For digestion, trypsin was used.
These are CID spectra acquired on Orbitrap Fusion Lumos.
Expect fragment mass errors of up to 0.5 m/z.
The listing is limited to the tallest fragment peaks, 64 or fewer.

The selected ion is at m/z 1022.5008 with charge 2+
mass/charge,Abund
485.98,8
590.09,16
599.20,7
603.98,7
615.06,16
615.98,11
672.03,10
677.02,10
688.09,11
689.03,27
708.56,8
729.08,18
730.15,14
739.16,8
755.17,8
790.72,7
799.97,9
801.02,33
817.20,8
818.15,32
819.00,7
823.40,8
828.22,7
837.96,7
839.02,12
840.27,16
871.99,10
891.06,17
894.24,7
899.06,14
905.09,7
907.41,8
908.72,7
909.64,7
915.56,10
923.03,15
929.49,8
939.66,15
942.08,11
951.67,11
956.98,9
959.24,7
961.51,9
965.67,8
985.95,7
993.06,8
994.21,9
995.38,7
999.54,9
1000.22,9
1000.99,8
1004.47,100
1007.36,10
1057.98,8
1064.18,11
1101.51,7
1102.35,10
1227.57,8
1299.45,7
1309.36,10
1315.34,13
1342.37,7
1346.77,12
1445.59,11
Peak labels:
801.02 → y7+
942.08 → b8+
1445.59 → y13+
1102.35 → y10+
485.98 → b4+
1342.37 → b12+
599.20 → b5+
Peptide matches: {"HNYAIVDEVDSVLIDDAR": 0.90}
Mods: none
Theoretical neutral mass: 2042.9909 Da
Precursor error: -1.9 ppm
Matched intensity: 11%